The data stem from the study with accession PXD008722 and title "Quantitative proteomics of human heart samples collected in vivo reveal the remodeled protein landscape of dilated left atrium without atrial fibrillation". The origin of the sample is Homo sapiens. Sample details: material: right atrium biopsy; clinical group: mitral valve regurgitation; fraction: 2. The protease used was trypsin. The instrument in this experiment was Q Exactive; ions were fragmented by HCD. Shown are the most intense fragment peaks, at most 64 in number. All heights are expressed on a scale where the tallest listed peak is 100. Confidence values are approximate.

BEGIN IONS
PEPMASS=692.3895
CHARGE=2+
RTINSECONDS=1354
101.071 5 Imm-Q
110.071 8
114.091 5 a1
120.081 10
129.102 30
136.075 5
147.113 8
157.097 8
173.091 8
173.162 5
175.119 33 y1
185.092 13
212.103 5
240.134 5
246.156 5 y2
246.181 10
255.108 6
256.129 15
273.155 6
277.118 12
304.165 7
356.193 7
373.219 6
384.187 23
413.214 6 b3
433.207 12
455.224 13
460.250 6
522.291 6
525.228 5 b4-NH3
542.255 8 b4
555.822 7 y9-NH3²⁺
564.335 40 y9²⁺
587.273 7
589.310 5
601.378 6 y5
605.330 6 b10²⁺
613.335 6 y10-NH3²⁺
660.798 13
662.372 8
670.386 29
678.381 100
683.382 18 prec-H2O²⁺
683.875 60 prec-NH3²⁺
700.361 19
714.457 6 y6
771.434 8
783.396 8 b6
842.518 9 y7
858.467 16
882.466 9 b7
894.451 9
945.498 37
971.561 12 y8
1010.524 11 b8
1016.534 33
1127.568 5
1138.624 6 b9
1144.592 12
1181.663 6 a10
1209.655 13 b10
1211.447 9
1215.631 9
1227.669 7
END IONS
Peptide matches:
* (ac)-VDREQLVQKAR | 0.99
Modified residues: acetylation on the N-terminus
Calculated mass: 1382.7630 Da
Explained intensity: 34%
Backbone bonds with an ion: 9 of 10
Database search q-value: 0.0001
Observed mass: 1382.764 Da
Order not shown by the fragments: V1-D2